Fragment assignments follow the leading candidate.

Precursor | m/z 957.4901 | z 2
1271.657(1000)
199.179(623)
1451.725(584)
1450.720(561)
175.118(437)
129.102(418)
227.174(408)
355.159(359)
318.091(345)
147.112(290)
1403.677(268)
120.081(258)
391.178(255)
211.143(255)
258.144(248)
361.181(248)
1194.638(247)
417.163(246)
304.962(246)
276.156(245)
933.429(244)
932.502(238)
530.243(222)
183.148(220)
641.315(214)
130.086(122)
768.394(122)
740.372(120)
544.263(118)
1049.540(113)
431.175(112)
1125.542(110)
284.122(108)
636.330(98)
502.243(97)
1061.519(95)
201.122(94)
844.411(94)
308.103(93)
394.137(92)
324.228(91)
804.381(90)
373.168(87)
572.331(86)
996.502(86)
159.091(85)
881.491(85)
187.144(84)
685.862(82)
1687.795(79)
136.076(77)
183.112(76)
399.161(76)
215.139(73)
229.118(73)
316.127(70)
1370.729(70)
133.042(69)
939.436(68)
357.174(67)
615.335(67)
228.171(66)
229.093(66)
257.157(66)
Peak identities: 129.102 [y1-H2O], 130.086 [y1-NH3], 136.076 [imm(Y)], 147.112 [y1], 199.179 [a2], 227.174 [b2], 258.144 [y2-H2O], 276.156 [y2], 318.091 [SDD internal], 373.168 [y3-H2O], 391.178 [y3], 431.175 [LSDD internal], 544.263 [b5], 636.330 [y10(2+)], 641.315 [y5], 685.862 [y11(2+)], 740.372 [b7], 768.394 [PIKEYH internal], 804.381 [y6], 844.411 [y14(2+)], 933.429 [y7], 1061.519 [y8], 1271.657 [y10], 1370.729 [y11], 1687.795 [y14]
Best candidate: ILSDDVPIKEYHIDEK (confidence 99%)
Mods: none; Molecular formula: C86H136N20O29; Calculated monoisotopic mass: 1912.9782 Da; Explained intensity: 47%; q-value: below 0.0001; Protein match: UV excision repair protein RAD23 homolog A (Rad23a, P54726); Residues: 54-69

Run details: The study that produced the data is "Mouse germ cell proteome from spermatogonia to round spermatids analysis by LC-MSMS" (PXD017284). Organism(s): Mus musculus. Recorded for this sample: material: male germ cells; fraction: fraction 1. The protease used was trypsin. Peptides were fragmented with HCD and the spectra were recorded on Q Exactive HF.